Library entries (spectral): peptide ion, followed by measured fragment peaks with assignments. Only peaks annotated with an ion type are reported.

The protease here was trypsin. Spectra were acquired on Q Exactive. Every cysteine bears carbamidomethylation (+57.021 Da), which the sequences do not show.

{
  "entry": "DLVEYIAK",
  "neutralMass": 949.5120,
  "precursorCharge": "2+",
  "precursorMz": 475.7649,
  "data": [[129.102, 0.066, "y_1-H2O+"], [136.076, 0.139, "immonium Y"], [147.113, 0.070, "y_1+"], [200.140, 0.167, "y_2-H2O+"], [201.124, 1.000, "a_2+"], [218.151, 0.169, "y_2+"], [229.119, 0.347, "b_2+"], [265.119, 0.025, "int. EY-CO"], [293.113, 0.124, "int. EY"], [331.234, 0.076, "y_3+"], [392.182, 0.172, "int. VEY"], [623.333, 0.038, "y_5+"], [722.417, 0.050, "y_6+"]]
}
Estimated confidence: confident, 98%